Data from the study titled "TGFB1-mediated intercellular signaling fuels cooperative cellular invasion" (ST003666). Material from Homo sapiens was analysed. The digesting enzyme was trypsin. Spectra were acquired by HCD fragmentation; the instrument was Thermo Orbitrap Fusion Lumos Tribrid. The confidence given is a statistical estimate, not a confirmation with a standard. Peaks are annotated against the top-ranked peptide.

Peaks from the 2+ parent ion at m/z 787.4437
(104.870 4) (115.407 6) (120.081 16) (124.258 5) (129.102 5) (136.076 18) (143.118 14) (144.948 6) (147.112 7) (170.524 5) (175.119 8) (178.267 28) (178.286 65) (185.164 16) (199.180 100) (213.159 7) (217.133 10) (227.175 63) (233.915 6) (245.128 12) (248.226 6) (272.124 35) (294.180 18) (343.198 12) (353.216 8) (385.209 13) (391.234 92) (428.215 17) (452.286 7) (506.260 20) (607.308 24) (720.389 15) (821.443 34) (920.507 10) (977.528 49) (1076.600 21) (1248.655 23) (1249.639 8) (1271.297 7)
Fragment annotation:
y1 +K	147.112
y2 +F	294.180
y3 +P	391.234
y4 +D	506.260
y5 +T	607.308
y6 +I	720.389
y7 +T	821.443
y8 +V	920.507
y9 +G	977.528
y10 +V	1076.600
y12 +GD	1248.655
b2 +IL	227.175
y1-H2O	129.102
a2	199.180
int(LV-CO)	185.164
int(LV)	213.159
int(PF-CO)	217.133
int(PF)	245.128
int(VGD)	272.124
int(LVGD)	385.209
imm. F	120.081
Proposed peptide: ILVGDVGVTITDPFK
Probability correct: 0.99
Molecular formula: C73H120N16O22
Calculated mass: 1572.8763 Da
Bond coverage: 12 of 14
Protein match: Destrin (DSTN, P60981)
Residues: 55-69
Taxon: Homo sapiens
Cleavage: one end was not made by the enzyme
Order not shown by the fragments: G4-D5